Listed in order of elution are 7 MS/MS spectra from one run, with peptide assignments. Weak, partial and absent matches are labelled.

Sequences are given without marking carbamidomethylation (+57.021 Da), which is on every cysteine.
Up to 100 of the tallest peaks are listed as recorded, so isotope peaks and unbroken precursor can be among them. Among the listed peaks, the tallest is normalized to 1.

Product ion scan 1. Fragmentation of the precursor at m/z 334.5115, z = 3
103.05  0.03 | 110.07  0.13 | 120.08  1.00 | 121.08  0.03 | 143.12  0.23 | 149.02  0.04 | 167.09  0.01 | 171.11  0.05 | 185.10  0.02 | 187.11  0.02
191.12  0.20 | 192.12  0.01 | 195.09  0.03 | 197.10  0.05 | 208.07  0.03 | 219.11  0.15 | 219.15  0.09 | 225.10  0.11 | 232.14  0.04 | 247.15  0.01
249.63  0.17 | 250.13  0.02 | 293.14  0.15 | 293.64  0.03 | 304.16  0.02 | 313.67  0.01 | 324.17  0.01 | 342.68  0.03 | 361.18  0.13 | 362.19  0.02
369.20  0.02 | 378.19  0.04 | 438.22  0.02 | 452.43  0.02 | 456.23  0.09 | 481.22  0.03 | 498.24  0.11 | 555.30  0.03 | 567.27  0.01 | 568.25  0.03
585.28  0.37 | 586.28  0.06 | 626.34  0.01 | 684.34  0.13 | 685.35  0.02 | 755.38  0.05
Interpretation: VFAVSHGRE (prob. 99%)
Fragment assignments: y(2)+ 304.16, y(3)+ 361.18, y(4)+ 498.24, y(4)++ 249.63, y(5)+ 585.28, y(5)++ 293.14, y(6)+ 684.34, y(6)++ 342.68, y(7)+ 755.38, y(7)++ 378.19, b(2)+ 247.15, y(4)-NH3+ 481.22, y(5)-H2O+ 567.27, y(5)-NH3+ 568.25, a(2)+ 219.15, int AV-CO 143.12, int HG-CO 167.09, int AV 171.11, int VS 187.11, int FA-CO 191.12, int HG 195.09, int SH-CO 197.10, int FA 219.11, int SH 225.10, int VSH 324.17, int SHGR 438.22, immonium H 110.07, immonium F 120.08, immonium F M+1 121.08, int FA-CO M+1 192.12, y(4)++ M+1 250.13, y(5)++ M+1 293.64, y(3)+ M+1 362.19, y(5)+ M+1 586.28, y(6)+ M+1 685.35

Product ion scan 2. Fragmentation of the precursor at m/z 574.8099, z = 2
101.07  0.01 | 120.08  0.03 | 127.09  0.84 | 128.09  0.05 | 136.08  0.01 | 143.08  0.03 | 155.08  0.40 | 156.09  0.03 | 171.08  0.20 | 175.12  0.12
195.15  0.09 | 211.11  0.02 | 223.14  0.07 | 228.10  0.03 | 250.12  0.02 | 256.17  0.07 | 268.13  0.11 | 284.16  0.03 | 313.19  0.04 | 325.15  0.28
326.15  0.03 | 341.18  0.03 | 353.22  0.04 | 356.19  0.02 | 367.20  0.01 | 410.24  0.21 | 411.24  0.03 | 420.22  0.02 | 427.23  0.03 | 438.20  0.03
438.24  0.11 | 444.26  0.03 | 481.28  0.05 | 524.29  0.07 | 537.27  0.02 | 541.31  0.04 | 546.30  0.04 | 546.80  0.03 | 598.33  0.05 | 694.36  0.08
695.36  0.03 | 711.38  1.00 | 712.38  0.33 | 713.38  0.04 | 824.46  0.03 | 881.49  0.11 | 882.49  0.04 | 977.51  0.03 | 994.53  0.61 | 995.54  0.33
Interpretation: GPP[Oxidation]GIP[Oxidation]GPP[Oxidation]GVR (prob. 75%)
Fragment assignments: y(1)+ 175.12, y(4)+ 444.26, y(5)+ 541.31, y(6)+ 598.33, y(7)+ 711.38, y(7)++ 356.19, y(8)+ 824.46, y(9)+ 881.49, y(10)+ 994.53, y(11)++ 546.30, b(2)+ 155.08, b(3)+ 268.13, b(4)+ 325.15, b(5)+ 438.24, y(4)-NH3+ 427.23, y(5)-NH3+ 524.29, y(7)-NH3+ 694.36, y(10)-NH3+ 977.51, b(3)-H2O+ 250.12, b(5)-H2O+ 420.22, a(2)+ 127.09, a(5)+ 410.24, int P[Oxidation]G-CO 143.08, int P[Oxidation]G 171.08, int PP[Oxidation] 211.11, int P[Oxidation]GI 284.16, int GIP[Oxidation]G 341.18, int PP[Oxidation]GV 367.20, int P[Oxidation]GPP[Oxidation]G 438.20, int P[Oxidation]GPP[Oxidation]GV 537.27, a(2)+ M+1 128.09, b(2)+ M+1 156.09, b(4)+ M+1 326.15, a(5)+ M+1 411.24, y(11)++ M+1 546.80, y(7)-NH3+ M+1 695.36, y(7)+ M+1 712.38, y(7)+ M+2 713.38, y(9)+ M+1 882.49, y(10)+ M+1 995.54

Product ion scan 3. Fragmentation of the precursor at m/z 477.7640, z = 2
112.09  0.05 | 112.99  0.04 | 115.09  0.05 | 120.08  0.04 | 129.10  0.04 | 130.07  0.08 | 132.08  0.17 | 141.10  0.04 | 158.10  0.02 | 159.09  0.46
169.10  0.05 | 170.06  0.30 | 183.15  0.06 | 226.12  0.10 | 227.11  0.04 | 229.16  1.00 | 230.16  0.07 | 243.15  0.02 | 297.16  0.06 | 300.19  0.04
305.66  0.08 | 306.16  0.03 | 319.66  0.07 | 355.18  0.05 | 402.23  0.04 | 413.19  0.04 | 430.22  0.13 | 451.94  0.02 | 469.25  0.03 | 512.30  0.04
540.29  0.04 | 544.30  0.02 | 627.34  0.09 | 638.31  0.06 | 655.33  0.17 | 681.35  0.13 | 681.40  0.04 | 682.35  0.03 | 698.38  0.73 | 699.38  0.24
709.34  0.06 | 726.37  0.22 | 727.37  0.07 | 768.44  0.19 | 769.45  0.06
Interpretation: WSRPQAPI (prob. 99%)
Fragment assignments: y(2)+ 229.16, y(3)+ 300.19, y(6)+ 681.40, y(7)+ 768.44, b(3)+ 430.22, b(5)+ 655.33, b(6)+ 726.37, b(3)-NH3+ 413.19, b(5)-NH3+ 638.31, b(5)-NH3++ 319.66, b(6)-NH3+ 709.34, b(6)-NH3++ 355.18, a(3)+ 402.23, a(5)+ 627.34, a(6)+ 698.38, precursor-NH3++ 469.25, int AP-CO 141.10, int AP 169.10, int PQ 226.12, int PQA 297.16, immonium R-NH3 112.09, immonium W 159.09, y(2)+ M+1 230.16, a(6)+ M+1 699.38, b(6)+ M+1 727.37, y(7)+ M+1 769.45

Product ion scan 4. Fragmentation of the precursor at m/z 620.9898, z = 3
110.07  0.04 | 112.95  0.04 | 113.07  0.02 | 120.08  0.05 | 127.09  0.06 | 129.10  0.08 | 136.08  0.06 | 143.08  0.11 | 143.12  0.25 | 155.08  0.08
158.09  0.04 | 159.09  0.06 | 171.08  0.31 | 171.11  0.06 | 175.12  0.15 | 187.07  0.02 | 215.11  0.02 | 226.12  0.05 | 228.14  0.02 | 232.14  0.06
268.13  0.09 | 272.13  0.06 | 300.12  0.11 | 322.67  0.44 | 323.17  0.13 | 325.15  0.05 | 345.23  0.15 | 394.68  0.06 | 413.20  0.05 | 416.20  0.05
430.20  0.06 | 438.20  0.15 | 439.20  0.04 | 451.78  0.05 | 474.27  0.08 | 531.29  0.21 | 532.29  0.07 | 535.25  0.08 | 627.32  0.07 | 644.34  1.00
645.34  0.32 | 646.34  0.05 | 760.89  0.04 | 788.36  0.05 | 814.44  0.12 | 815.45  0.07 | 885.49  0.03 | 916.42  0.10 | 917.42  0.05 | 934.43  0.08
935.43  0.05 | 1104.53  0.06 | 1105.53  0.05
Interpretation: GIP[Oxidation]GPP[Oxidation]GPP[Oxidation]GTAGLP[Oxidation]GELGR (prob. 55%)
Fragment assignments: y(1)+ 175.12, y(2)+ 232.14, y(3)+ 345.23, y(4)+ 474.27, y(5)+ 531.29, y(6)+ 644.34, y(6)++ 322.67, y(8)+ 814.44, y(9)+ 885.49, y(16)++ 760.89, b(2)+ 171.11, b(13)+ 1104.53, y(1)-NH3+ 158.09, y(2)-NH3+ 215.11, y(6)-NH3+ 627.32, a(2)+ 143.12, int GP-CO 127.09, int P[Oxidation]G-CO 143.08, int GP 155.08, int P[Oxidation]G 171.08, int GE 187.07, int P[Oxidation]GP 268.13, int P[Oxidation]GT 272.13, int P[Oxidation]GE 300.12, int GPP[Oxidation]G 325.15, int LP[Oxidation]GE 413.20, int P[Oxidation]GPP[Oxidation]G 438.20, int P[Oxidation]GPP[Oxidation]GP 535.25, y(6)++ M+1 323.17, int P[Oxidation]GPP[Oxidation]G M+1 439.20, y(5)+ M+1 532.29, y(6)+ M+1 645.34, y(6)+ M+2 646.34, y(8)+ M+1 815.45, b(13)+ M+1 1105.53

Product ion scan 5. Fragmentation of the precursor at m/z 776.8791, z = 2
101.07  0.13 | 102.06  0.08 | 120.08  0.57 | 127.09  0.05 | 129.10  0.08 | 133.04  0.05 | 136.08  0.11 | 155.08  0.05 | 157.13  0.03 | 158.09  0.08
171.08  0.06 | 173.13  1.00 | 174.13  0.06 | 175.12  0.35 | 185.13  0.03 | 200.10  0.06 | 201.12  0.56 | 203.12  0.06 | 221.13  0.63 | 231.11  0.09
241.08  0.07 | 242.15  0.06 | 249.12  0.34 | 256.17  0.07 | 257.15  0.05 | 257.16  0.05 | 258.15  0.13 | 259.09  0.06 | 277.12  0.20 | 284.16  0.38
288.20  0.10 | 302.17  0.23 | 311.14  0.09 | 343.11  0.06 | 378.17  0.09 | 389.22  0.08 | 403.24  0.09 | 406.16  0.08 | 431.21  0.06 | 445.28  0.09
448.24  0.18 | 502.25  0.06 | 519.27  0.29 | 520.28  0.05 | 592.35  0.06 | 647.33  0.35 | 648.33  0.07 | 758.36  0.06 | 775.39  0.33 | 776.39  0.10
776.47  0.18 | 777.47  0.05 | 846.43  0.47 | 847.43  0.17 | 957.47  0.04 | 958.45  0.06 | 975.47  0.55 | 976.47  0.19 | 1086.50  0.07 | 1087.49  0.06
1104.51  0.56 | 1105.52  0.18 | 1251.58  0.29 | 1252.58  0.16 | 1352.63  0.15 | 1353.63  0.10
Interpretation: SLTFEEAQQACLR (prob. 99%)
Fragment assignments: y(1)+ 175.12, y(2)+ 288.20, y(3)+ 448.24, y(4)+ 519.27, y(5)+ 647.33, y(7)+ 846.43, y(8)+ 975.47, y(9)+ 1104.51, y(10)+ 1251.58, y(11)+ 1352.63, b(2)+ 201.12, b(3)+ 302.17, y(1)-NH3+ 158.09, y(3)-NH3+ 431.21, y(4)-NH3+ 502.25, y(6)-NH3+ 758.36, y(8)-H2O+ 957.47, y(8)-NH3+ 958.45, y(9)-H2O+ 1086.50, b(3)-H2O+ 284.16, a(2)+ 173.13, int AQ 200.10, int TF-CO 221.13, int TF-H2O 231.11, int EE-H2O 241.08, int TF 249.12, int EE 259.09, int FE 277.12, int TFE 378.17, int FEE 406.16, immonium Q 101.07, immonium E 102.06, immonium F 120.08, immonium C(cam) 133.04, a(2)+ M+1 174.13, y(4)+ M+1 520.28, y(5)+ M+1 648.33, y(7)+ M+1 847.43, y(8)+ M+1 976.47, y(9)+ M+1 1105.52, y(10)+ M+1 1252.58, y(11)+ M+1 1353.63

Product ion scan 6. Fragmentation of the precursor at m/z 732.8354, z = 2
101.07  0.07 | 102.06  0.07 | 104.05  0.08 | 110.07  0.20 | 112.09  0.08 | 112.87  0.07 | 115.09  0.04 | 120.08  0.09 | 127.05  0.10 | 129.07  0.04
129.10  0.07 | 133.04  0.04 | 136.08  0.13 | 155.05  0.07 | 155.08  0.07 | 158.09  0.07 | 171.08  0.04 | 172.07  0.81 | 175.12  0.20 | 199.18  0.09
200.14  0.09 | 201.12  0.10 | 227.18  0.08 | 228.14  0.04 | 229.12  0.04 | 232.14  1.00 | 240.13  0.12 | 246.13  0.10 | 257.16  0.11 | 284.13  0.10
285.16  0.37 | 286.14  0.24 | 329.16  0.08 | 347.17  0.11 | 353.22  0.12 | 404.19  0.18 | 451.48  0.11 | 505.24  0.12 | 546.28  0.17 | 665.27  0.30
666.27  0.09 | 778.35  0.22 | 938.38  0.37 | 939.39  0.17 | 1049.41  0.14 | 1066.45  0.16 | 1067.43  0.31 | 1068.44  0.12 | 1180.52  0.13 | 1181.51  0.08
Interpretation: GNLLQ[Deamidated]CICTGN[Deamidated]GR (prob. 95%)
Fragment assignments: y(1)+ 175.12, y(2)+ 232.14, y(3)+ 347.17, y(4)+ 404.19, y(5)+ 505.24, y(6)+ 665.27, y(7)+ 778.35, y(8)+ 938.38, y(9)+ 1067.43, y(10)+ 1180.52, b(2)+ 172.07, b(3)+ 285.16, y(1)-NH3+ 158.09, y(3)-H2O+ 329.16, y(9)-H2O+ 1049.41, b(2)-NH3+ 155.05, a(3)+ 257.16, int LL-CO 199.18, int NL-CO 200.14, int LL 227.18, int NL 228.14, immonium R-NH3 112.09, immonium C(cam) 133.04, y(6)+ M+1 666.27, y(8)+ M+1 939.39, y(9)+ M+1 1068.44, y(10)+ M+1 1181.51

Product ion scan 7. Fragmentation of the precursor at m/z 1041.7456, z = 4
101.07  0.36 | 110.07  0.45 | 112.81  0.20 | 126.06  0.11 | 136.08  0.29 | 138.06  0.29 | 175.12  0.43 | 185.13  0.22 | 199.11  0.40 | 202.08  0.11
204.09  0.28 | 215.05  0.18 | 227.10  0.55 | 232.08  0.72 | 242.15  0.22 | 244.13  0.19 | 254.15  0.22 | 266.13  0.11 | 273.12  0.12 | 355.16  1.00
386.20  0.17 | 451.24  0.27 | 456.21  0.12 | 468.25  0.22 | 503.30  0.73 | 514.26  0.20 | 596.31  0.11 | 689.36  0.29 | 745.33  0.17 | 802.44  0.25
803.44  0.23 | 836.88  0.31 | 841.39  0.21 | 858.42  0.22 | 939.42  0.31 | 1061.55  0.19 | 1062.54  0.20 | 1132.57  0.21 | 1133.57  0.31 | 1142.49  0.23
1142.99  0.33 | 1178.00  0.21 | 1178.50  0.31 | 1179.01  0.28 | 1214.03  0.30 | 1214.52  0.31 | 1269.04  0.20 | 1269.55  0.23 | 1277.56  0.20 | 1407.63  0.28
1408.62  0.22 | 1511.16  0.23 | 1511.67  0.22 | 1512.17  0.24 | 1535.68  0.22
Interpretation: ACLQNSAIIATPEQLQAAYEDGFHQCDAGW[Oxidation]LADQTVR (prob. 40%)
Fragment assignments: y(1)+ 175.12, y(4)+ 503.30, y(6)+ 689.36, y(7)+ 802.44, y(9)+ 1061.55, y(10)+ 1132.57, y(12)+ 1407.63, y(13)+ 1535.68, y(14)++ 836.88, y(19)++ 1142.49, y(20)++ 1178.00, y(22)++ 1277.56, y(26)++ 1511.16, b(2)+ 232.08, b(7)+ 745.33, b(8)+ 858.42, y(22)-NH3++ 1269.04, b(8)-NH3+ 841.39, int AI 185.13, int TP 199.11, int NS 202.08, int PE 227.10, int LQ 242.15, int HQ 266.13, int NSA 273.12, int PEQ 355.16, int NSAI 386.20, int TPEQ 456.21, int PEQL 468.25, int PEQLQ 596.31, immonium Q 101.07, immonium H 110.07, immonium Y 136.08, y(7)+ M+1 803.44, y(19)++ M+1 1142.99, y(20)++ M+1 1178.50, y(20)++ M+2 1179.01, y(22)-NH3++ M+1 1269.55, y(12)+ M+1 1408.62, y(26)++ M+1 1511.67, y(26)++ M+2 1512.17

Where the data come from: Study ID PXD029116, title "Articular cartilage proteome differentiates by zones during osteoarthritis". The analysed material came from Homo sapiens. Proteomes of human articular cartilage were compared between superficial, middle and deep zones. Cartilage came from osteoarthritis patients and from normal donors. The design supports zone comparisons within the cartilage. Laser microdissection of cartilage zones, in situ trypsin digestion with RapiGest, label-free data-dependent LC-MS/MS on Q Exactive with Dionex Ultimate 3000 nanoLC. Recorded for this sample: material: articular cartilage; extract: deep zone. Digested with trypsin. Mass spectrometer used: Q Exactive.